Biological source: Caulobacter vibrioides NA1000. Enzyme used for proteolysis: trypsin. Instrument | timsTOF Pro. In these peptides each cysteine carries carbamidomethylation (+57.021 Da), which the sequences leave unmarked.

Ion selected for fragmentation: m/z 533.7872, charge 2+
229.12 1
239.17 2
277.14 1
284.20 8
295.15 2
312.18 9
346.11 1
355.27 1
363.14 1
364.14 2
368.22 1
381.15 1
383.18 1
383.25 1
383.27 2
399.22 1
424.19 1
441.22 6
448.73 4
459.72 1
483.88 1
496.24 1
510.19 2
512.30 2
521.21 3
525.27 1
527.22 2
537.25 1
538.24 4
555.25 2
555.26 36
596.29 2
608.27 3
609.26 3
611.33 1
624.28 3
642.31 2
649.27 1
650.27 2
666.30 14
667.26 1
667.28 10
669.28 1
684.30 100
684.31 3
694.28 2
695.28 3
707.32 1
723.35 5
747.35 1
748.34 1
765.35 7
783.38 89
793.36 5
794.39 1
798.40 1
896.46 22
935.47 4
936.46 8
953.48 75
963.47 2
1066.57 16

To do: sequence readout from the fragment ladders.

Given a precursor m/z of 533.7872 and a charge of 2+, the neutral mass equals 1065.560 Da.

y series, read from the C-terminus, beginning at water plus a proton (19.018):
y2 312.18: +293.16 = possibly H + R (order not shown)
y3 441.22: +129.04 = E
y4 555.26: +114.04 = N
y5 684.30: +129.04 = E
y6 783.38: +99.08 = V
y7 896.46: +113.08 = L/I
y8 953.48: +57.02 = G
The last y ion falls 113.09 short of MH+, which corresponds to L/I

From a start of one proton (1.007), the b ions read from the N-terminal end:
b? 284.20: +283.19 = residues left unassigned
b? 383.27: +99.07 = V
b? 512.30: +129.03 = E

From these steps alone: LGLVENE(293.16 Da). L stands for leucine or isoleucine, which have the same mass.

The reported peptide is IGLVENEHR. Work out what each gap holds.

293.16: HR, 293.160 by calculation
The whole peptide comes to 1065.557 Da, against 1065.560 measured.

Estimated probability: 99%
Peak assignments:
- int. VE, 229.12
- b3, 284.20
- y2-NH3, 295.15
- y2, 312.18
- a4, 355.27
- int. NEH-H2O, 363.14
- int. NEH, 381.15
- y6-H2O++, 383.18
- b4, 383.27
- int. GLVE, 399.22
- y3-NH3, 424.19
- y3, 441.22
- y7++, 448.73
- int. ENEH, 510.19
- b5, 512.30
- prec-NH3++, 525.27
- y4-H2O, 537.25
- y4-NH3, 538.24
- y4, 555.26
- y5-H2O, 666.30
- y5-NH3, 667.28
- y5, 684.30
- y6, 783.38
- y7, 896.46
- y8-H2O, 935.47
- y8-NH3, 936.46
- y8, 953.48
- prec, 1066.57